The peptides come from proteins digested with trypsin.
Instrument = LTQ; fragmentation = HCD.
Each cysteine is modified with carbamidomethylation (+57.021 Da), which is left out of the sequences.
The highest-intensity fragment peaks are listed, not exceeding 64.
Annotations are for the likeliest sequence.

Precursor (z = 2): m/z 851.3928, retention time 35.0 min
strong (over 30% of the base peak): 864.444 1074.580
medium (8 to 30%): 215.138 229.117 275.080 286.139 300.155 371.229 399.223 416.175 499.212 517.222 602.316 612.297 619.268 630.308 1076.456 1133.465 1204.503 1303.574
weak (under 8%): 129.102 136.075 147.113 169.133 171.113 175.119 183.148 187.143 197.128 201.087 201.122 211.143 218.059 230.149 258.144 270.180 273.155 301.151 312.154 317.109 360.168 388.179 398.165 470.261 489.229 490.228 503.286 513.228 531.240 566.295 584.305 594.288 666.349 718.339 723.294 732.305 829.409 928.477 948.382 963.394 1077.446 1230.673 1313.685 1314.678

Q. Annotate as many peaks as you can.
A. 286.14 = b3 | 1204.50 = y11 | 1133.47 = y10 | 371.23 = a4 | 399.22 = b4 | 229.12 = b2 | 1076.46 = y9 | 1303.57 = y12 | 300.16 = internal-EGL | 270.18 = internal-GLV | 201.12 = a2 | 732.31 = y5 | 175.12 = y1 | 948.38 = y7 | 136.08 = Y immonium | 258.14 = a3

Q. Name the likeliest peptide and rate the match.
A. VEGLVAGGATDYSCFR (90%)

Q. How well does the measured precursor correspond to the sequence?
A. With a calculated m/z of 851.3987, the error comes to -6.9 ppm.